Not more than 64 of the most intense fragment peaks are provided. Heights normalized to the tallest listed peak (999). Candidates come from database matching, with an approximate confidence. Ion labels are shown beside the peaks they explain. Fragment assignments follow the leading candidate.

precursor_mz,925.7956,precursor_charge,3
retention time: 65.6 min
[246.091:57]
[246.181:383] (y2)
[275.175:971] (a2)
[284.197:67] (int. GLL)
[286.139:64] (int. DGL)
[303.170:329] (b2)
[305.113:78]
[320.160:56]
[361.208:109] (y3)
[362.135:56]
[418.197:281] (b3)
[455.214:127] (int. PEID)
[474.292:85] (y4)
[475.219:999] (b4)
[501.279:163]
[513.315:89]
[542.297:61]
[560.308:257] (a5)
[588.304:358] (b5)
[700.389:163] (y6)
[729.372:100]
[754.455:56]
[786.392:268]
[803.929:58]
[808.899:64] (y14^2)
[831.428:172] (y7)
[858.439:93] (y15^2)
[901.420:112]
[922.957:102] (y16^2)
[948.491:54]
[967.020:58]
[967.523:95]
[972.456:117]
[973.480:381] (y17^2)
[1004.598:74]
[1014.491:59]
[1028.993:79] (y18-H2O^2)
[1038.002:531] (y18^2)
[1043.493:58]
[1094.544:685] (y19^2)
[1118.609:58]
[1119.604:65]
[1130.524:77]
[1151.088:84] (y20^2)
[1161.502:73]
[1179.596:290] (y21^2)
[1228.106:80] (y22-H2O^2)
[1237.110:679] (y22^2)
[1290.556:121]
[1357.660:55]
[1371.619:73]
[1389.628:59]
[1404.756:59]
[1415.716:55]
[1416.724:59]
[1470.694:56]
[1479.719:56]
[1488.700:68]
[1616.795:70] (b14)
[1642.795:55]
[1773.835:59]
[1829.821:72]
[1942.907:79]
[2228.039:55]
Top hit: (+26)-IYDGLLETEVTEVQRGDMPEIDVK (80%)

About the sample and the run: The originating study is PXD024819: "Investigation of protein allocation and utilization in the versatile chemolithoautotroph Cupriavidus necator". The analysed material came from Cupriavidus necator H16. The sample: strain: H16 (DSM 428); genome: GCA_000009285.2; material: whole cells; setting: chemostat steady state; medium: minimal medium, ammonium limitation (fructose carbon source); dilution rate: 0.20 per hour. Digestion protease: trypsin. Acquisition details: instrument Q Exactive HF, fragmentation HCD.